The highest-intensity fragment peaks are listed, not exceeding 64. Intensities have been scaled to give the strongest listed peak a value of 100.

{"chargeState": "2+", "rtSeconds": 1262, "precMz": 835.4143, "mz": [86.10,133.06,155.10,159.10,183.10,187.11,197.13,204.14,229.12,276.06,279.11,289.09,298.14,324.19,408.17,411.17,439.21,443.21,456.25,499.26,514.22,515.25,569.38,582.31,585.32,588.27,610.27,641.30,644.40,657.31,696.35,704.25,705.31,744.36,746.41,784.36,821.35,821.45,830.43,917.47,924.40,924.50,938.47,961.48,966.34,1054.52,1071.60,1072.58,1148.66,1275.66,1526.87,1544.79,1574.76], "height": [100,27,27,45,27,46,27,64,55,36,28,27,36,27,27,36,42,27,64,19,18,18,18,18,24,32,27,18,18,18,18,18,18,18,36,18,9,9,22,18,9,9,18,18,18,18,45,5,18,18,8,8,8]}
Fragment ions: [(204.14, "y2"), (830.43, "y8"), (1071.60, "y10"), (324.19, "b3"), (439.21, "b4"), (187.11, "y2-NH3"), (86.10, "immonium L/I")]
First choice: [Gln->pyro-Glu]-QVIDC[Carbamidomethyl]QLADVNNIGK, 90%
Mods: cyclisation to pyroglutamate on the N-terminus and carbamidomethylation on C5
Formula: C70H116N20O25S
Precursor error: -0.0 ppm
Protein match: Cytosol aminopeptidase (LAP3, P00727)
Protein positions: 441-455
Taxon: Bos taurus

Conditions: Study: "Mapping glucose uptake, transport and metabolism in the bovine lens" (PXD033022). The sample originates from Bos taurus. Peptides were produced with trypsin as the protease. The instrument used was TripleTOF 5600.